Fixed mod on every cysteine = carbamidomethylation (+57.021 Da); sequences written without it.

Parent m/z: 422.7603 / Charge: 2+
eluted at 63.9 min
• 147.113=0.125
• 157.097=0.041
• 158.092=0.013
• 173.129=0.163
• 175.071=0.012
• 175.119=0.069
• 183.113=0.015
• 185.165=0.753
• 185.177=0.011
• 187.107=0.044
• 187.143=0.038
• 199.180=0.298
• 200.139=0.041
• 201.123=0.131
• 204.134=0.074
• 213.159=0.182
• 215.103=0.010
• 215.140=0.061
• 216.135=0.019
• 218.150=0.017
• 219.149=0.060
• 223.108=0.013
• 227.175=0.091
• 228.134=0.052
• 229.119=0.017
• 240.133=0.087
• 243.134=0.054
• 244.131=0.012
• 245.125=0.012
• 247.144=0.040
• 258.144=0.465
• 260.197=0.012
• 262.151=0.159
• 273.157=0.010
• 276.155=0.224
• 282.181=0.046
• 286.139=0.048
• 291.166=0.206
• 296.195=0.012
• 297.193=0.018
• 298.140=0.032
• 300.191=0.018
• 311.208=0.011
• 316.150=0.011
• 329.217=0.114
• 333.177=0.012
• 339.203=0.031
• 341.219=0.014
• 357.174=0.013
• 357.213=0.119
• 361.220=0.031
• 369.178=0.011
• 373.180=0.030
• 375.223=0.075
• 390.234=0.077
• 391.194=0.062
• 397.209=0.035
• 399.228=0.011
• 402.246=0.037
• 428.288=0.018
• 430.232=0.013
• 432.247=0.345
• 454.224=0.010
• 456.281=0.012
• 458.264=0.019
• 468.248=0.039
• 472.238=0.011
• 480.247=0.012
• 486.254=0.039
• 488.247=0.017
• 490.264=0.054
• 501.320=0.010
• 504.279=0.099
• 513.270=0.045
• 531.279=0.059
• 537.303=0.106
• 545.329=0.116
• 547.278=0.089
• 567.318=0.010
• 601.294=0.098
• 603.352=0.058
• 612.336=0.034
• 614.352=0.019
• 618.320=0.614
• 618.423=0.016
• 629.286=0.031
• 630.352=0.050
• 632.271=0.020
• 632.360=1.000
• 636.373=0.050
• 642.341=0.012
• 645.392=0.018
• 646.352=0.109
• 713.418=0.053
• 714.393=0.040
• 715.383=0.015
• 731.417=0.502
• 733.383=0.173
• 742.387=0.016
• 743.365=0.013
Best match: IVSLGVEK, 0.99
Modified residues: none; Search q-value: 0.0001; Protein: imidazole glycerol-phosphate synthase (hisF, Q6MME3); Location: 92-99
Peak labels: 632.36 [y(6)+], 185.17 [a(2)+], 258.14 [y(2)-H2O+], 432.25 [y(4)+], 276.16 [y(2)+], 213.16 [b(2)+], 173.13 [int SL-CO], 201.12 [int SL], 147.11 [y(1)+], 357.21 [y(3)-H2O+], 545.33 [y(5)+], 375.22 [y(3)+], 713.42 [y(7)-H2O+], 286.14 [int GVE], 282.18 [b(3)-H2O+], 187.11 [int VS], 157.10 [int GV], 614.35 [y(6)-H2O+], 300.19 [b(3)+], 229.12 [int VE], 183.11 [int SL-H2O]

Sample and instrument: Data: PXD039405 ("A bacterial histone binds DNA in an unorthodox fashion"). Sample conditions: organism: Bdellovibrio bacteriovorus; material: cells; extract: whole cell extract; method: Q Exactive, HCD, 120 min gradient. Proteins were subjected to digestion with trypsin. Fragmentation method: HCD.